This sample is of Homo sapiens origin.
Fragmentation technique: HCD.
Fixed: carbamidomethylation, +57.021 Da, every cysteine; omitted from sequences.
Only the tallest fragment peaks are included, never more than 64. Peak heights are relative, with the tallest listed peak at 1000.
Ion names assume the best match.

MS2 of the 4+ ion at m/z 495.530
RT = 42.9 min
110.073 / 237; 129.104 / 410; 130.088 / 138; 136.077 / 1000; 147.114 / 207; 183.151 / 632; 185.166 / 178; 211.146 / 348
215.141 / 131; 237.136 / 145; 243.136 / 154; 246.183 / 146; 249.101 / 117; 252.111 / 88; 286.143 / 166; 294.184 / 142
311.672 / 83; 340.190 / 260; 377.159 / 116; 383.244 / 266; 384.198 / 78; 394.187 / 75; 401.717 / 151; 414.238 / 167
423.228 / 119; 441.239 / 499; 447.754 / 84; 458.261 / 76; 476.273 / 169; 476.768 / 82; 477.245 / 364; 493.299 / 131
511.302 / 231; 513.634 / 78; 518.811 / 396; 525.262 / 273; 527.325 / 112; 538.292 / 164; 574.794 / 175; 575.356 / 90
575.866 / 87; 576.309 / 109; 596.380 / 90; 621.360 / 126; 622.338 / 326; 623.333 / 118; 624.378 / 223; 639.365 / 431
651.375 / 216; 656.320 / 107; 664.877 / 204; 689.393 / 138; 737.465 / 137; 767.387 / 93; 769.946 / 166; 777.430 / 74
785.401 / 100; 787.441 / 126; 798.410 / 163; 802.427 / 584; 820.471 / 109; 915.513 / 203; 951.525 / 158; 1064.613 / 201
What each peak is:
- y1, 147.11
- y2, 246.18
- y3, 383.24
- y4, 511.30
- y5, 639.37
- y6, 802.43
- y6++, 401.72
- y7, 915.51
- y7++, 458.26
- y11++, 664.88
- y13++, 769.95
- y13+++, 513.63
- y14++, 820.47
- b2, 211.15
- b3, 340.19
- b4, 441.24
- b5, 538.29
- b6, 651.38
- b8++, 447.75
- b9, 951.53
- b10, 1064.61
- y1-H2O, 129.10
- y1-NH3, 130.09
- y5-NH3, 622.34
- y5-NH3++, 311.67
- y6-NH3, 785.40
- b4-H2O, 423.23
- a2, 183.15
- internal LE-CO, 215.14
- internal HV, 237.14
- internal LE, 243.14
- internal DGI, 286.14
- internal QQH, 394.19
- internal IKDG, 414.24
- internal PIKDGI, 624.38
- imm. H, 110.07
- imm. Y, 136.08
Peptide: PLETPIKDGILYQQHVK
Estimated probability: 90%
Other candidates: none found
PTMs: none
Calculated mass: 1978.0888 Da
Backbone bonds with an ion: 14 of 16
Source protein: Docking protein 3 (DOK3, Q7L591)
Protein's organism: Homo sapiens
Stretches of unproven order: P1-L2, K7-D8